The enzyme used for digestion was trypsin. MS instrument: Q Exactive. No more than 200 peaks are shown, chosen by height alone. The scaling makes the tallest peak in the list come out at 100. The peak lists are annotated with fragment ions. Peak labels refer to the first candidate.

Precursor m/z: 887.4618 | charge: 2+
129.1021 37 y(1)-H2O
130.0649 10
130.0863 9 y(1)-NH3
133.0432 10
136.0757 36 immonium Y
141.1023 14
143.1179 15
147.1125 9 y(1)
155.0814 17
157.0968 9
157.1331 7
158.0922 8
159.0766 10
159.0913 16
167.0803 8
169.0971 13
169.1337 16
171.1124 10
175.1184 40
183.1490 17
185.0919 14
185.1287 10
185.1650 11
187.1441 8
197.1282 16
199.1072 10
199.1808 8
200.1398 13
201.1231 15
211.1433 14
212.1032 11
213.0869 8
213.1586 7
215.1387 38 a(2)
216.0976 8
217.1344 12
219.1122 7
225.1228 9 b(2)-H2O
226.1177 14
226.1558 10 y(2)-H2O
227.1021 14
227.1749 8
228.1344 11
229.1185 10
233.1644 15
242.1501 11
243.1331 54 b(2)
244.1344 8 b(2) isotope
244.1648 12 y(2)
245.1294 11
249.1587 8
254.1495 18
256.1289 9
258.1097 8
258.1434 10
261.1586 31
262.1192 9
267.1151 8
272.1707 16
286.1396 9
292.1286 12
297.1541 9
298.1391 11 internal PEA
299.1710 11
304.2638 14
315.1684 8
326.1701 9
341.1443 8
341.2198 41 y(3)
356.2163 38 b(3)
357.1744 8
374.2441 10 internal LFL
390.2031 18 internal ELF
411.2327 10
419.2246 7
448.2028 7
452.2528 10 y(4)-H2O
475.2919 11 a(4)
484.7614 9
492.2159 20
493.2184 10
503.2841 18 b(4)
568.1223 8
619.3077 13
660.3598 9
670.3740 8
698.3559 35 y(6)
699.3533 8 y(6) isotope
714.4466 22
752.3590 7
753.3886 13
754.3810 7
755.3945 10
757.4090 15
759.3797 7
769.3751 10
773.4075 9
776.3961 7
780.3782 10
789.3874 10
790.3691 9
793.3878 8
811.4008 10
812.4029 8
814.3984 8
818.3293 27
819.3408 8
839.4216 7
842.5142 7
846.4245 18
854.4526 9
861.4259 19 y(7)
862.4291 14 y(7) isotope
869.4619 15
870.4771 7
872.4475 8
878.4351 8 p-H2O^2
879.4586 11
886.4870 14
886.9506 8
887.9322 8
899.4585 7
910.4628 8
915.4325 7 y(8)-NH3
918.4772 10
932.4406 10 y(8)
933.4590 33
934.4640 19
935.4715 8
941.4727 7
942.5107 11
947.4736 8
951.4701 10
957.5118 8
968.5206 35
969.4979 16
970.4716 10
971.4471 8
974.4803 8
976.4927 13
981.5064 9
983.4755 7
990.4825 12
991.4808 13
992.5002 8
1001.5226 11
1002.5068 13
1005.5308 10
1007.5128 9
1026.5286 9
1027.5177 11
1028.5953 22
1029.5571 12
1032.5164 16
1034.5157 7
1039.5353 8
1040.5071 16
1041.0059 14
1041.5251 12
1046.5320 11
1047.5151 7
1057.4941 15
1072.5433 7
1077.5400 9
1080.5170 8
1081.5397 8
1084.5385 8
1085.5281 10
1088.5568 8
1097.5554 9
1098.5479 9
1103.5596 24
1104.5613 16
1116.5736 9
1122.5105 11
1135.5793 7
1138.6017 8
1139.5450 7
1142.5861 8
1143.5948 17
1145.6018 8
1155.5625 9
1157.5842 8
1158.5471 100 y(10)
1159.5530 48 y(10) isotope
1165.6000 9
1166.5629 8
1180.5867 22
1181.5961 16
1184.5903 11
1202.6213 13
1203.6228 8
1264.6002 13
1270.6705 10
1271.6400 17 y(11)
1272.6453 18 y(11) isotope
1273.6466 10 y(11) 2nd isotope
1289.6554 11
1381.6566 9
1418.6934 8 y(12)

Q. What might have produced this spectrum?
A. LELFLPEAYPMEPPK 99%

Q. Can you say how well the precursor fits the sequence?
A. Compared with the calculated m/z (887.4602), the error amounts to +1.8 ppm.

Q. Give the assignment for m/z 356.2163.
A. mz=356.2163; ion=b(3); description=the first 3 residues (LEL), charge 1+

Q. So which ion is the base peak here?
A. What appears at m/z 1158.5471 is y(10), namely the last 10 residues (PEAYPMEPPK), charge 1+.

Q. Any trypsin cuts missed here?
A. No missed sites.